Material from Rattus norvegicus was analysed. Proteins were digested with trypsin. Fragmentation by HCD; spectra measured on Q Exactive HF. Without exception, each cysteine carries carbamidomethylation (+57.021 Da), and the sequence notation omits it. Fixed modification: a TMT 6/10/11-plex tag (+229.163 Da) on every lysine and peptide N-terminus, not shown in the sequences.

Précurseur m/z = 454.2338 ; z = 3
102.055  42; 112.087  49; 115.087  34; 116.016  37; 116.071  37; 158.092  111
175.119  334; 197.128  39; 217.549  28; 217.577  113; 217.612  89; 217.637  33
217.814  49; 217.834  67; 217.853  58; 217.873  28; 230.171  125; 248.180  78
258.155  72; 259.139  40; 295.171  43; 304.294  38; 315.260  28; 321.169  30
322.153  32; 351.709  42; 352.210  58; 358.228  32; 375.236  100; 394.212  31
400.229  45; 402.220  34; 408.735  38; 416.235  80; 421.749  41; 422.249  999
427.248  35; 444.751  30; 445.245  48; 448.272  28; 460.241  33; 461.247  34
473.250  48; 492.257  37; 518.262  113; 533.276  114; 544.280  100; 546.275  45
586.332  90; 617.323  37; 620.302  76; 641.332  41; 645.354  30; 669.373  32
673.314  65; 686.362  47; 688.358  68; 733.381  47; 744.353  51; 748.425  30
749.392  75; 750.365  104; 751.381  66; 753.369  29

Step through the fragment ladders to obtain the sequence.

For precursor m/z 454.2338 and charge 3+: neutral mass 1359.680 Da.

y series, C-terminal end first, starting from the mass of water plus a proton (19.018):
y1 175.119: +156.101 = R
y3 400.229: +225.110 = a gap consistent with P + Q
y5 544.280: +144.051 = a gap consistent with G + S
y6 673.314: +129.034 = E
y7 744.353: +71.039 = A
Interval from the last y ion to the full peptide (MH+): 616.33 = a gap, left open

b ions, from the N-terminus, starting at a proton (1.007):
b1 358.228: +357.221 = Q with the terminal +229.16
b2 518.262: +160.034 = C(+57.02)
b3 617.323: +99.061 = V
b4 688.358: +71.035 = A

That gives QCVAE{144.051}{225.110}R; these steps do not settle the rest.

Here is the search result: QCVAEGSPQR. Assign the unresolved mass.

Gap 144.051 -> GS (144.053)
Gap 225.110 -> PQ (225.111)
Total: 1359.677 Da calculated, 1359.680 Da from the precursor.

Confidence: 99%
Assignments:
mz,ion
102.055,imm. E
112.087,imm. R-NH3
158.092,y1-NH3
175.119,y1
358.228,b1
400.229,y3
518.262,b2
544.280,y5
617.323,b3
673.314,y6
688.358,b4
744.353,y7